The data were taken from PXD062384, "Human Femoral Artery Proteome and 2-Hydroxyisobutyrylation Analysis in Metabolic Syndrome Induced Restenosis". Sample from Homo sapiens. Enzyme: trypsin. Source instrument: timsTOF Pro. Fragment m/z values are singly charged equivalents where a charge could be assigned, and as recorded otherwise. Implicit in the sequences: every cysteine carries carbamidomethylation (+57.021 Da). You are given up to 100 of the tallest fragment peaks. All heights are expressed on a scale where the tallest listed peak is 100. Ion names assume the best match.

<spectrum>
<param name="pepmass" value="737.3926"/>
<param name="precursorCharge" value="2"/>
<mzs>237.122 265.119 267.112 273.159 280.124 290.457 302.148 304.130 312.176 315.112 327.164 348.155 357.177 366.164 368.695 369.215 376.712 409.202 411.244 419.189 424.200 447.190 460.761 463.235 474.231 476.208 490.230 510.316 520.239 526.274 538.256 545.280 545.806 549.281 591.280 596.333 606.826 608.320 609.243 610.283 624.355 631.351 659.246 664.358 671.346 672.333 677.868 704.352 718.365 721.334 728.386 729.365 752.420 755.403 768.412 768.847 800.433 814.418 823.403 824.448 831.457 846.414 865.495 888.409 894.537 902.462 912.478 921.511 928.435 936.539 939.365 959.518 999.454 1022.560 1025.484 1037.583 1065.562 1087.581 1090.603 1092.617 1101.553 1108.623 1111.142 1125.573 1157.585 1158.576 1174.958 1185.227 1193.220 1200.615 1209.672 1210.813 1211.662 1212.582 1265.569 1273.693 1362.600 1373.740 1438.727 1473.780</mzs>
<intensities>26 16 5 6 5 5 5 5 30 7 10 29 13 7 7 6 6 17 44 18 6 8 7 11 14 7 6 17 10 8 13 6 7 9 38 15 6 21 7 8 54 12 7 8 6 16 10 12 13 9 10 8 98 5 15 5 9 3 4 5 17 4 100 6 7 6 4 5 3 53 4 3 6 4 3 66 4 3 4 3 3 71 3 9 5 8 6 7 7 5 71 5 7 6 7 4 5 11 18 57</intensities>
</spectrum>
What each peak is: 312.176 (y2), 411.244 (y3), 510.316 (y4), 624.355 (y5), 752.420 (y6), 376.712 (y6^2+), 865.495 (y7), 936.539 (y8), 1037.583 (y9), 1108.623 (y10), 1209.672 (y11), 265.119 (b2), 366.164 (b3), 538.256 (b5), 1090.603 (y10-18), 545.806 (y10-18^2+), 596.333 (y11-18^2+), 677.868 (y12-18^2+), 348.155 (b3-18), 419.189 (b4-18), 520.239 (b5-18), 591.280 (b6-18), 704.352 (b7-18), 237.122 (a2), 728.386 (prec-18^2+), 1473.780 (prec)
Assignment: TYTATAIQNVVHR
P(correct): 99%
PTMs: none
Calculated monoisotopic mass: 1472.7736 Da
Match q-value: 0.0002
Protein match: Integrin alpha-X (ITGAX, P20702)
Protein's organism: Homo sapiens
Specificity: one end was not made by the enzyme
Order taken from the database: T1-Y2, H12-R13